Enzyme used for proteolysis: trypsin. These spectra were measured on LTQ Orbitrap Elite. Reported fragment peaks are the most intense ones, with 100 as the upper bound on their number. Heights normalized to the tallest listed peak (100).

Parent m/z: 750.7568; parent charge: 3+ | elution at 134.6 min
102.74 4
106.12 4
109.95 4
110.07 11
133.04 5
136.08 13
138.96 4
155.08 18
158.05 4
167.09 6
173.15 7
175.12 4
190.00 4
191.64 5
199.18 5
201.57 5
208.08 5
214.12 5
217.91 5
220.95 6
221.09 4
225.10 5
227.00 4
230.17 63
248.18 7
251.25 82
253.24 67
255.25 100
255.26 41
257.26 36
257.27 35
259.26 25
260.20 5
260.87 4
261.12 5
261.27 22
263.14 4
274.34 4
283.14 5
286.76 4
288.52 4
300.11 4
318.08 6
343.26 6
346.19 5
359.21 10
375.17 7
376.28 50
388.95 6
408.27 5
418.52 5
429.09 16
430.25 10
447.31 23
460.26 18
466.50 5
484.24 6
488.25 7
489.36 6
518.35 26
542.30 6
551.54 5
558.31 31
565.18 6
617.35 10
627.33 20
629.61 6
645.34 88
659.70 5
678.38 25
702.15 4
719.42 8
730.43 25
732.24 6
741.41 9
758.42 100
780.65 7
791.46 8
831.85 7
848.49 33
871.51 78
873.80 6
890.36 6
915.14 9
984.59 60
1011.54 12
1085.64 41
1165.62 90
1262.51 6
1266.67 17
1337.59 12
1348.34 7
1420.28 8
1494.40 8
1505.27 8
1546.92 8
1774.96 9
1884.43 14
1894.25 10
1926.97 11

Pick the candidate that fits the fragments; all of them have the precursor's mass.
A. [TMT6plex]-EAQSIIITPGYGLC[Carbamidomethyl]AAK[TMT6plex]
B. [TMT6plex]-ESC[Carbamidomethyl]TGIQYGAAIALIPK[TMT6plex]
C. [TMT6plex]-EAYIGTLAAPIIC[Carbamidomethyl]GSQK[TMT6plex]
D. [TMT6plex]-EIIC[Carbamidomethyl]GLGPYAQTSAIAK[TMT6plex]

It's A: [TMT6plex]-EAQSIIITPGYGLC[Carbamidomethyl]AAK[TMT6plex]. b and y ions matched: 17 for A, 2 for B, 3 for C and 3 for D.

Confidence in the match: very strong
Assignments: 133.04 = imm. C(cam); 136.08 = imm. Y; 155.08 = internal PG; 221.09 = internal GY; 230.17 = tag ion; 359.21 = b1; 375.17 = internal PGYG; 376.28 = y1; 430.25 = b2; 447.31 = y2; 488.25 = internal PGYGL; 518.35 = y3; 558.31 = b3; 617.35 = a4; 627.33 = b4-H2O; 645.34 = b4; 678.38 = y4; 730.43 = a5; 758.42 = b5; 791.46 = y5; 848.49 = y6; 871.51 = b6; 984.59 = b7; 1011.54 = y7; 1085.64 = b8; 1165.62 = y9; 1266.67 = y10